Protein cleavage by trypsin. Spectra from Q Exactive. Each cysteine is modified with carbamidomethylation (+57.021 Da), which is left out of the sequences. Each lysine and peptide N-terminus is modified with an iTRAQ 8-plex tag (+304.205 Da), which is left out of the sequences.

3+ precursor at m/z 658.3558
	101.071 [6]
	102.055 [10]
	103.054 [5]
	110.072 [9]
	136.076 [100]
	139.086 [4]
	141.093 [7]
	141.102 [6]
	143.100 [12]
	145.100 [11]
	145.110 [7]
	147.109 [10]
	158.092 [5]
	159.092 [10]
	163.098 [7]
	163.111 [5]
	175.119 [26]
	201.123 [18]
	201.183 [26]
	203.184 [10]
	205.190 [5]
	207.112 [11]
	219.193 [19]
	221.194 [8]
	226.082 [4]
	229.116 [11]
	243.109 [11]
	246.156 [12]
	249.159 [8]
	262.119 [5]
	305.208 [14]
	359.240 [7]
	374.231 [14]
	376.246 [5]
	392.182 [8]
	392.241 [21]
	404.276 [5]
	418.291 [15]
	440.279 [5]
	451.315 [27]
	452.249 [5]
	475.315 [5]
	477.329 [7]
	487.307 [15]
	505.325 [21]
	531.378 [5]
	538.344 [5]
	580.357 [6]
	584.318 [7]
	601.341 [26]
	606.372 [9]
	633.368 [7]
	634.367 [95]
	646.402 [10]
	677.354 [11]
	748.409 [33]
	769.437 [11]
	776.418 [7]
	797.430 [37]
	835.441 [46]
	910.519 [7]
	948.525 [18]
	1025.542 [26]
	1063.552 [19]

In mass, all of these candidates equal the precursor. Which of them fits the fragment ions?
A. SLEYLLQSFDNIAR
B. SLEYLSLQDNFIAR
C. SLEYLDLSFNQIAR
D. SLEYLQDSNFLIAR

Option C: SLEYLDLSFNQIAR.

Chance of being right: 99%
Peaks accounted for: 101.07 = immonium Q; 102.06 = immonium E; 136.08 = immonium Y; 158.09 = y1-NH3; 175.12 = y1; 201.12 = internal-LS; 229.12 = internal-LD; 243.11 = internal-NQ; 246.16 = y2; 262.12 = internal-FN; 359.24 = y3; 392.18 = internal-YLD; 392.24 = b1; 477.33 = a2; 505.33 = b2; 584.32 = y5-NH3; 601.34 = y5; 606.37 = a3; 634.37 = b3; 748.41 = y6; 769.44 = a4; 797.43 = b4; 835.44 = y7; 910.52 = b5; 948.53 = y8; 1025.54 = b6; 1063.55 = y9